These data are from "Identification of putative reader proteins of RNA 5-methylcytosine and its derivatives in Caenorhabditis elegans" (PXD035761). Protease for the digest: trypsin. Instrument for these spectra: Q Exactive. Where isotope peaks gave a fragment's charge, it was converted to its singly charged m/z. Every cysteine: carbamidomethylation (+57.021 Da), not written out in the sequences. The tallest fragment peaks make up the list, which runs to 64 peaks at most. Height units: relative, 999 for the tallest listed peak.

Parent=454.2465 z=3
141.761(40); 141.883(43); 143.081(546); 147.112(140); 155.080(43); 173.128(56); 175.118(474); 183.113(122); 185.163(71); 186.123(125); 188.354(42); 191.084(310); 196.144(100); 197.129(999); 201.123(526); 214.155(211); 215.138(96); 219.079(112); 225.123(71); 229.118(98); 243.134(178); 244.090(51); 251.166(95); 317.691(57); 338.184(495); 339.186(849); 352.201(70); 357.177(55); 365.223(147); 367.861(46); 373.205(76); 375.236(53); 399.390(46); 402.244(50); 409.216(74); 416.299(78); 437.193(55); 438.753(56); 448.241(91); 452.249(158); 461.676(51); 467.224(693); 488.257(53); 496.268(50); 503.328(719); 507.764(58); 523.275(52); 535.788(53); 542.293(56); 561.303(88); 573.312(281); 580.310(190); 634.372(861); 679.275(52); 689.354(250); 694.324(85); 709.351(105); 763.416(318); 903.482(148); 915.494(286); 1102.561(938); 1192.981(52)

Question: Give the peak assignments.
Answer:
- y1 +K, 147.11
- y3 +LR, 416.30
- y4 +S, 503.33
- y5 +M, 634.37
- y5^2+, 317.69
- y6 +E, 763.42
- y7^2+ +L, 438.75
- y8^2+ +D, 496.27
- y6-H2O^2+, 373.21
- y9-NH3, 1102.56
- b2-NH3, 225.12
- b3-H2O, 352.20
- b4-H2O, 467.22
- b5-H2O, 580.31
- b6-H2O, 709.35
- a2, 214.16
- prec-H2O^3+, 448.24
- int(IQD), 357.18

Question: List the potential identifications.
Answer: {"QIQDLEMSLRK": "99%"}

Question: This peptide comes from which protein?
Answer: Myosin-4 (unc-54, P02566), residues 962 to 972.

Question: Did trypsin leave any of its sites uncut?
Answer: Missed cleavages: 1; C-terminal to R10.